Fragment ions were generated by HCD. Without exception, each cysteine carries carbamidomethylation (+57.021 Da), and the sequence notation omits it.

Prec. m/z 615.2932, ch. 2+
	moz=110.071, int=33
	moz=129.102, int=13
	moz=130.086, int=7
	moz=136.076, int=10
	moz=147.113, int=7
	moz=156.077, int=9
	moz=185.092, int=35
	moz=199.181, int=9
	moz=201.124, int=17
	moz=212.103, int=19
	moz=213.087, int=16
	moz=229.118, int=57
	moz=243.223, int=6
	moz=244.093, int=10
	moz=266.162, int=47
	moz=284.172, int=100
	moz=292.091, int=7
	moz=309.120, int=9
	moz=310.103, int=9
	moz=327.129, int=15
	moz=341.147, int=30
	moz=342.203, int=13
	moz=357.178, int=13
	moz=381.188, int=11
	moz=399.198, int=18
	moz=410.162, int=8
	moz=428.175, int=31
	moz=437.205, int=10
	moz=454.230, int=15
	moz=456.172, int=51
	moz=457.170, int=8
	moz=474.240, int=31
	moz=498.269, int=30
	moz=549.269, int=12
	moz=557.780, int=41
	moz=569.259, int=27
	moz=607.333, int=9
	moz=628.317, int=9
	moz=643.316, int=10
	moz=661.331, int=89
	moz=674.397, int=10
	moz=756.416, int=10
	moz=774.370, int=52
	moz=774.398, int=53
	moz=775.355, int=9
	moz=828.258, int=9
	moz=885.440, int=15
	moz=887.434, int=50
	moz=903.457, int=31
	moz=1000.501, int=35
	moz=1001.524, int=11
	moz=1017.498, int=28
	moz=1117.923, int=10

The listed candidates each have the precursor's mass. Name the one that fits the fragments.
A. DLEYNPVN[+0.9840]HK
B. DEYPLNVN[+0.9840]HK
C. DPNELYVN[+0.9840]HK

Selected: C, DPNELYVN[+0.9840]HK. Matched fragment ions of the b and y series: 6 for A, 5 for B and 12 for C.

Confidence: 0.99
Fragment annotation:
110.07 → H immonium
129.10 → y1-18
130.09 → y1-17
136.08 → Y immonium
147.11 → y1
185.09 → a2
212.10 → PN internal
213.09 → b2
244.09 → NE internal
266.16 → y2-18
284.17 → y2
309.12 → b3-18
310.10 → b3-17
327.13 → b3
341.15 → PNE internal
357.18 → NEL internal
381.19 → y3-18
399.20 → y3
428.18 → a4
454.23 → PNEL internal
456.17 → b4
498.27 → y4
549.27 → y9-17(2+)
557.78 → y9(2+)
569.26 → b5
661.33 → y5
885.44 → y7-18
903.46 → y7
1017.50 → y8